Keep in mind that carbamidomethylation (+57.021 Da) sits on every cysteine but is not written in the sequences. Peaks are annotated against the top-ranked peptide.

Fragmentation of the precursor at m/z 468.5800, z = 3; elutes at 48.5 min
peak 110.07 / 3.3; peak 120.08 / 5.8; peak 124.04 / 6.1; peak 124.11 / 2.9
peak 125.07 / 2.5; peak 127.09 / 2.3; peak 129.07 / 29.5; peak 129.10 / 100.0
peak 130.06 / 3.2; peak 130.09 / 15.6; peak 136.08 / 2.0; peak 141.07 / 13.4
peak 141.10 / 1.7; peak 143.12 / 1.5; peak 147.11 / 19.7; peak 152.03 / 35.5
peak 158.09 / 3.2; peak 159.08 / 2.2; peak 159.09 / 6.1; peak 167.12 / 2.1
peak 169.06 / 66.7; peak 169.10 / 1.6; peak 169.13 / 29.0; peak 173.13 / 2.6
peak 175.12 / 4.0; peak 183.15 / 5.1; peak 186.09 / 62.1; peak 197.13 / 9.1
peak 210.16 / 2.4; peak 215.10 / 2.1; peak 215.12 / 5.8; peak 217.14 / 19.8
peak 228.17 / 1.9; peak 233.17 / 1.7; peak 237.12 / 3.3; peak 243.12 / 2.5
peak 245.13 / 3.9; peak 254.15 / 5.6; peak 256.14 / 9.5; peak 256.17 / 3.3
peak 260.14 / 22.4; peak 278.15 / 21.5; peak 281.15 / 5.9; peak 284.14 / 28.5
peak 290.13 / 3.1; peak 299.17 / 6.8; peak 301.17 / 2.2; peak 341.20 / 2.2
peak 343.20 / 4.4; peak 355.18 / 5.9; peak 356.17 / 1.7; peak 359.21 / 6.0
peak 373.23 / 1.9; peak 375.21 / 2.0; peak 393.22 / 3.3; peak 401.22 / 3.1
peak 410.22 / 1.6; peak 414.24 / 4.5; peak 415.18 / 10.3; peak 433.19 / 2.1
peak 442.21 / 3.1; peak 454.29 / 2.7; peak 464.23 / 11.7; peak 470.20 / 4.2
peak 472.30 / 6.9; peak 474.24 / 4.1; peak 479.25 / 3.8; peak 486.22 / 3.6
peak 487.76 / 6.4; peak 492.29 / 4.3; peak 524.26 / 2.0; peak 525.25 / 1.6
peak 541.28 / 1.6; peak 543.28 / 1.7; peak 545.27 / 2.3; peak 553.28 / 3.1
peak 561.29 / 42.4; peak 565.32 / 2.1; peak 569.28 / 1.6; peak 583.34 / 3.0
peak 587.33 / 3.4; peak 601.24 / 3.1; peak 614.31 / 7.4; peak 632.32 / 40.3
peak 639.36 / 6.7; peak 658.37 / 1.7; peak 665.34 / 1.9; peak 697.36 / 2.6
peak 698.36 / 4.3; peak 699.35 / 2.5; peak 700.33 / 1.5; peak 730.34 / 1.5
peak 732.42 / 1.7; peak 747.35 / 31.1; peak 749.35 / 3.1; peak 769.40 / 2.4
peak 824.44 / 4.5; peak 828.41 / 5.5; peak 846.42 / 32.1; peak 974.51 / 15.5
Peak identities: 147.11: y1+ +K | 278.15: y2+ +M | 464.23: y3+ +W | 561.29: y4+ +P | 281.15: y4++ | 632.32: y5+ +A | 747.35: y6+ +D | 846.42: y7+ +V | 974.51: y8+ +K | 487.76: y8++ | 553.28: y9++ +M | 186.09: b2+ +GQ | 299.17: b3+ +I | 129.10: y1-H2O+ | 130.09: y1-NH3+ | 260.14: y2-H2O+ | 828.41: y7-H2O+ | 479.25: y8-NH3++ | 665.34: y11-NH3++ | 169.06: b2-NH3+ | 541.28: b5-NH3+ | 639.36: b6-H2O+ | 158.09: a2+ | 141.10: int AP-CO | 169.10: int AP | 215.10: int VD | 217.14: int IM-CO | 228.17: int KV | 245.13: int IM | 256.14: int PW-CO | 284.14: int PW | 343.20: int KVD | 355.18: int APW | 359.21: int MKV | 373.23: int IMK | 414.24: int KVDA | 415.18: int PWM | 470.20: int DAPW | 472.30: int IMKV | 474.24: int MKVD | 486.22: int APWM | 159.09: imm. W
Match: GQIMKVDAPWMK [0.99]
Precursor mass error: +5.7 ppm; Bonds covered: 10 of 11; Taxon: Homo sapiens; Order taken from the database: G1-Q2

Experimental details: The biological source of the sample is Homo sapiens. The proteins underwent trypsin digestion. Fragmentation by HCD.